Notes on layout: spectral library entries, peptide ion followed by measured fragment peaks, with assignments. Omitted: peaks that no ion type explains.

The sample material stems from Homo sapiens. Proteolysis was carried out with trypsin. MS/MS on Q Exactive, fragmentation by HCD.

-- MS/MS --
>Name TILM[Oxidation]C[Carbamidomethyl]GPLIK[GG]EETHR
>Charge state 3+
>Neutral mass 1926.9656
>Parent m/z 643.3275
1026.535 (75) [y7], 913.451 (185) [y6], 857.423 (55) [y13++], 727.365 (108) [y11++],
671.312 (150) [y5], 647.350 (69) [y10++], 618.842 (85) [y9++], 542.267 (57) [y4],
413.227 (58) [y3], 261.127 (52) [internal LM[Oxidation]], 227.176 (209) [internal IL], 215.139 (254) [b2],
199.181 (540) [internal IL-CO], 187.145 (999) [a2], 175.119 (176) [y1], 110.072 (98) [immonium H]
P(correct): 99%

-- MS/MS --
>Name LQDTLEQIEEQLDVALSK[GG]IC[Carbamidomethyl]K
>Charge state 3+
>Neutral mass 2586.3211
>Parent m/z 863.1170
1260.703 (216) [y10], 1147.618 (500) [y9], 1032.590 (304) [y8], 941.496 (189) [b8],
933.522 (934) [y7], 828.411 (201) [b7], 749.399 (824) [y5], 700.354 (269) [b6],
662.368 (302) [y4], 500.236 (227) [internal EQIE], 458.225 (205) [b4], 443.263 (221) [internal LSK[GG]],
420.229 (329) [y3], 371.193 (338) [internal LEQ], 357.177 (453) [b3], 353.183 (191) [internal LEQ-H2O],
307.144 (615) [y2], 259.093 (208) [internal EE], 258.109 (381) [internal EQ], 244.093 (237) [internal QD],
243.134 (364) [internal LE], 242.150 (999) [b2], 241.082 (220) [internal EE-H2O], 240.098 (334) [internal EQ-H2O],
225.124 (409) [b2-NH3], 215.139 (188) [internal TL], 214.155 (199) [a2], 197.129 (193) [internal TL-H2O],
147.113 (340) [y1], 129.103 (200) [y1-H2O], 102.056 (260) [immonium E], 101.072 (316) [immonium Q]
P(correct): 99%

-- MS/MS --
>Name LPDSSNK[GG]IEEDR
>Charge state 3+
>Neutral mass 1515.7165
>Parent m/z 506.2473
702.326 (119) [y11++], 661.317 (525) [y5], 548.233 (999) [y4], 530.221 (129) [y4-H2O],
419.189 (322) [y3], 356.230 (77) [internal K[GG]I], 300.119 (91) [internal PDS], 290.146 (337) [y2],
213.087 (232) [internal PD], 211.144 (89) [b2], 185.093 (128) [internal PD-CO], 183.149 (146) [a2],
175.119 (494) [y1]
P(correct): 99%